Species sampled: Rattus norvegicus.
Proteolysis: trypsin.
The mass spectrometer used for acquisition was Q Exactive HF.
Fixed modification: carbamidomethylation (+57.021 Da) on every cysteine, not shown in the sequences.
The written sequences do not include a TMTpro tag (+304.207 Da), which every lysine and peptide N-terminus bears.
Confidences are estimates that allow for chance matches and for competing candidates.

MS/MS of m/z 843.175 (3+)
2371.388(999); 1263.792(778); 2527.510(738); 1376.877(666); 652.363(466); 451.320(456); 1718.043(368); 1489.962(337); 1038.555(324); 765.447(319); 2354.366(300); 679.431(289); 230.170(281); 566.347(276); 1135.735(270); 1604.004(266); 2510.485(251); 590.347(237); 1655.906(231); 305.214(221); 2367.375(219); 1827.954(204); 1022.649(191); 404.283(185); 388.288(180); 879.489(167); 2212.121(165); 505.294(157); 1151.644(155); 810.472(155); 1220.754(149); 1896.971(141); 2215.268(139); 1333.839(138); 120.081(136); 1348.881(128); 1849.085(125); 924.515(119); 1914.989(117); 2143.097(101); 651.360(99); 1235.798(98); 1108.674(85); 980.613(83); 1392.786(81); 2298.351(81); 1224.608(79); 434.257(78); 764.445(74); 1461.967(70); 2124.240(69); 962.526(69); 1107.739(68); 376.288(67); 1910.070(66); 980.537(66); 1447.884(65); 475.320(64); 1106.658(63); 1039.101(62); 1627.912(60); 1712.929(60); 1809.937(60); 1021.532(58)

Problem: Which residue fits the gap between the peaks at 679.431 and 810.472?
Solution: The gap amounts to 131.041; the matching residue is methionine (M) at residue mass 131.040.

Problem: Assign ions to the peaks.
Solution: 451.320: y1 | 566.347: y2 | 679.431: y3 | 810.472: y4 | 924.515: y5 | 1038.555: y6 | 1151.644: y7 | 1392.786: y9 | 2124.240: y13 | 404.283: b1 | 475.320: b2 | 590.347: b3 | 1022.649: b4 | 1135.735: b5 | 1263.792: b6 | 1376.877: b7 | 1489.962: b8 | 1604.004: b9 | 1718.043: b10 | 1849.085: b11 | 1039.101: b13^2 | 1021.532: y6-NH3 | 376.288: a1 | 1107.739: a5 | 1235.798: a6 | 1348.881: a7 | 1461.967: a8 | 2527.510: parent | 305.214: intact tag

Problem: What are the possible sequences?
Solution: VADKIQLINNMLDK
Posterior probability: 0.99

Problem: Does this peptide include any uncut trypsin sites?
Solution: Missed sites: 1, after K4.

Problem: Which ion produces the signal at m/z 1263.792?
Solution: m/z 1263.792 is assigned as b6, that is, the first 6 residues (VADKIQ), charge 1+.